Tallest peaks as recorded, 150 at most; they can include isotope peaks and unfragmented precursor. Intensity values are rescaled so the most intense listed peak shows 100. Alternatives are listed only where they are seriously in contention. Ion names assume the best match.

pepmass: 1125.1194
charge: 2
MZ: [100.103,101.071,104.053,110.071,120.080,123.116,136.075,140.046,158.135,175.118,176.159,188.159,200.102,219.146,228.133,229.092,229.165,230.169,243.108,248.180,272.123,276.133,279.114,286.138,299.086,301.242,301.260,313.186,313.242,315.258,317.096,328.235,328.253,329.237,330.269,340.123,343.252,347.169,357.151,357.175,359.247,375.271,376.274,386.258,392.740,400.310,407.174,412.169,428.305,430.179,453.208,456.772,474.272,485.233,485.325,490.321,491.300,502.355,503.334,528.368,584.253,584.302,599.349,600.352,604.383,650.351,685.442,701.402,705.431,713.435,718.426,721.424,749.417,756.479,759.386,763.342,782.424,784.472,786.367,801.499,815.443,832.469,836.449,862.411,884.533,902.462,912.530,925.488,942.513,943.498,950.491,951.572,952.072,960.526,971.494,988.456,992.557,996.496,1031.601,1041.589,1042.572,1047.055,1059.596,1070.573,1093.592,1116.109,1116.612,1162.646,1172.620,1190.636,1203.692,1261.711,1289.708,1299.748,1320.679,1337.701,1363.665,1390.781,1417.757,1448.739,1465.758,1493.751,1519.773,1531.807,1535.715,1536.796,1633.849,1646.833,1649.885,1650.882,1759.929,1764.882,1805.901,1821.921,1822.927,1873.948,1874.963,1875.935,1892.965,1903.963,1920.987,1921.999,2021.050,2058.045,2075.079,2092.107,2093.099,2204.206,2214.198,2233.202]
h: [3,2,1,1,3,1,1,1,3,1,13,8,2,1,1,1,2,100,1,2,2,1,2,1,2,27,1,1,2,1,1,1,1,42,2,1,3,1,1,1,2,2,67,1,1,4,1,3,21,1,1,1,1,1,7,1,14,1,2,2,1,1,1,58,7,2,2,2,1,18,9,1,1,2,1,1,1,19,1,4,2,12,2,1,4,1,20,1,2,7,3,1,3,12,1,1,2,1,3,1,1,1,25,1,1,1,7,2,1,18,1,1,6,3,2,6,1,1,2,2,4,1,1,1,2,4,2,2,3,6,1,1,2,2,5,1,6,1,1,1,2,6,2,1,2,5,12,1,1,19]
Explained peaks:
mz,ion
376.274,y1
491.300,y2
604.383,y3
718.426,y4
832.469,y5
960.526,y6
1337.701,y9
1465.758,y10
1536.796,y11
1649.885,y12
1821.921,y14
1920.987,y15
329.237,b1
428.305,b2
485.325,b3
600.352,b4
713.435,b5
784.472,b6
912.530,b7
1059.596,b8
1190.636,b9
1289.708,b10
1417.757,b11
1531.807,b12
1873.948,b15
359.247,y1-17
474.272,y2-17
701.402,y4-17
815.443,y5-17
942.513,y6-18
943.498,y6-17
1320.679,y9-17
1448.739,y10-17
1519.773,y11-17
902.462,y14-18^2
1903.963,y15-17
1041.589,b8-18
1042.572,b8-17
1172.620,b9-18
301.242,a1
400.310,a2
685.442,a5
756.479,a6
884.533,a7
1031.601,a8
1162.646,a9
1261.711,a10
1116.109,prec-18^2
1116.612,prec-17^2
200.102,internal AQ
228.133,internal VQ
229.092,internal NN
243.108,internal QN
272.123,internal VGD
276.133,internal QF
279.114,internal FM
286.138,internal GDL
313.186,internal LAQ
347.169,internal AQF
357.151,internal QNN
357.175,internal GDLA
407.174,internal QFM
101.071,immonium Q
104.053,immonium M
120.080,immonium F
230.169,cleaved tag
Putative IDs:
* [TMT6plex]-VVGDLAQFMVQNNLDK[TMT6plex]: secure
PTMs: a TMT 6/10/11-plex tag on the N-terminus and a TMT 6/10/11-plex tag on K16
Precursor error: -2.2 ppm
Matched intensity: 76%
Cleavages seen: 15 of 15
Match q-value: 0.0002
Species: Nematostella vectensis

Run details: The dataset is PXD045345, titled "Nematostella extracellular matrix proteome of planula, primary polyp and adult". Sample: Nematostella vectensis. Mesoglea decellularized with N-lauryl-sarcosinate and water washes; proteins solubilized in 1 M DTT at 90 °C, TCA precipitated, SP3 trypsin digestion, TMT10plex labelling pooled as TMT9plex, offline high pH RP fractionation, LC-MS/MS on Q Exactive. The sample: material: decellularized mesoglea (extracellular matrix). Cleavage enzyme: trypsin. Instrument: Q Exactive.